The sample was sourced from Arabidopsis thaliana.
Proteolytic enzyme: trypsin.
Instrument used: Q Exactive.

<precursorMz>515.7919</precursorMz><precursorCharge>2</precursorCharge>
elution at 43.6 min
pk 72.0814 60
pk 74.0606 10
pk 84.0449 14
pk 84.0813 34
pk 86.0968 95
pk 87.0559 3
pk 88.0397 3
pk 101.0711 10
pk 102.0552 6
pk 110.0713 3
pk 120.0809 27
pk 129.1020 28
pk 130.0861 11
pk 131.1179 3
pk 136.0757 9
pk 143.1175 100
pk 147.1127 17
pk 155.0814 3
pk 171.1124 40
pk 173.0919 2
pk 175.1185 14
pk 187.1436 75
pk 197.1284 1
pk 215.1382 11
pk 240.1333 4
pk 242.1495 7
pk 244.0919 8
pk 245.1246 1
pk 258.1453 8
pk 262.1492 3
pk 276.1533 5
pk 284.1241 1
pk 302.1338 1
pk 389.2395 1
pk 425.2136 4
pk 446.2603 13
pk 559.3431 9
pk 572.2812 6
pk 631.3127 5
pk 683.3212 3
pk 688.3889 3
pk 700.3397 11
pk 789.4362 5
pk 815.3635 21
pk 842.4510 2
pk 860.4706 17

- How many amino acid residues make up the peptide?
  It has 10 residues.

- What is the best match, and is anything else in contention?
  AVATELGLEK
Probability correct: 99%
Not ruled out: n/a

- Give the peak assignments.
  {"imm(V)": 72.0814, "imm(T)": 74.0606, "imm(E-H2O)": 84.0449, "imm(K-NH3)": 84.0813, "imm(L/I)": 86.0968, "imm(E)": 102.0552, "y1-H2O": 129.1020, "y1-NH3": 130.0861, "a2": 143.1175, "y1": 147.1127, "internal AT-H2O": 155.0814, "b2": 171.1124, "internal AT": 173.0919, "b3": 242.1495, "y2-H2O": 258.1453, "y2": 276.1533, "internal ATE-H2O": 284.1241, "internal ATE": 302.1338, "y3": 389.2395, "y4": 446.2603, "y5": 559.3431, "y6": 688.3889, "y7": 789.4362, "y8": 860.4706}
Looks chimeric with: TLDQFYSR [z=2] - y1 175.1185, b2 215.1382, y2 262.1492, y3 425.2136, y4 572.2812, y5 700.3397, y6 815.3635